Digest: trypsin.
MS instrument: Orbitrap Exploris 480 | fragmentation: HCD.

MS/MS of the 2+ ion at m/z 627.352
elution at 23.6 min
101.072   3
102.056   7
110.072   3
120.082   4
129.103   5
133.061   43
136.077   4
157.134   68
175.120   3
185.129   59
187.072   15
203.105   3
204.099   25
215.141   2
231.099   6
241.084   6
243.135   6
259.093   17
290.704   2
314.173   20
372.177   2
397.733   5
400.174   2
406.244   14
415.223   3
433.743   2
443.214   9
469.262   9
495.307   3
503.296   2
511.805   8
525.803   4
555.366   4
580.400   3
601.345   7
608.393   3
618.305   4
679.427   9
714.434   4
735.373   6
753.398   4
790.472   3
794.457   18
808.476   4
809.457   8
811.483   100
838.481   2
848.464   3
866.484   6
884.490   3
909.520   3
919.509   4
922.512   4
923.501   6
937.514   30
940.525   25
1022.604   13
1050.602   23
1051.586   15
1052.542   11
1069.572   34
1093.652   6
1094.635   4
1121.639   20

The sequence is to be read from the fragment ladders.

The neutral mass calculated from the precursor m/z 627.352 and charge 2+ is 1252.689 Da.

The y series goes from the C-terminus, and its starting value is water plus a proton (19.018):
y1 133.061: +114.043 = N
y2 204.099: +71.038 = A
y(n) 601.345: +397.246 = residues not identified by this step
y(n) 714.434: +113.089 = L/I
y(n) 811.483: +97.049 = P
y(n) 940.525: +129.042 = E
y(n) 1069.572: +129.047 = E
The last y ion falls 184.12 short of MH+, which corresponds to a gap (could be A + L/I, in either order)

Stepping through the b ions from the N-terminus, beginning from a proton (1.007):
b2 185.129: +184.122 = a gap (could be A + L/I, in either order)
b3 314.173: +129.044 = E
b4 443.214: +129.041 = E
b(n) 809.457: +366.243 = residues not identified by this step
b(n) 937.514: +128.057 = Q
b(n) 1050.602: +113.088 = L/I
b(n) 1121.639: +71.037 = A
Interval from the last b ion to the full peptide (MH+ less H2O): 114.05 = N

Joining the ladders at b 809.457 and y 601.345: 156.10 = R

Together the steps give {184.122}EEPLRQLAN, with each open stretch written as its mass. Read L as L or I.

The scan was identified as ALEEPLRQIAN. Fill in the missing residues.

AL accounts for the 184.122 gap (calc. 184.121).
Peptide mass: 1252.678 Da (calculated).

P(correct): 99%
Identified fragments: 101.07 is Imm-Q, 102.06 is Imm-E, 133.06 is y1, 157.13 is a2, 185.13 is b2, 187.07 is y2-NH3, 204.10 is y2, 215.14 is int(LE-CO), 231.10 is int(EE-CO), 241.08 is int(EE-H2O), 243.14 is int(LE), 259.09 is int(EE), 314.17 is b3, 372.18 is int(LEE), 397.73 is y7-NH3^2+, 406.24 is y7^2+, 415.22 is a4, 443.21 is b4, 469.26 is b8^2+, 495.31 is int(PLRQ), 525.80 is b9^2+, 601.35 is y5, 608.39 is int(PLRQI), 679.43 is int(PLRQIA), 714.43 is y6, 794.46 is y7-NH3, 809.46 is b7, 811.48 is y7, 909.52 is a8, 919.51 is b8-H2O, 922.51 is y8-H2O, 923.50 is y8-NH3, 937.51 is b8, 940.53 is y8, 1022.60 is a9, 1050.60 is b9, 1052.54 is y9-NH3, 1069.57 is y9, 1121.64 is b10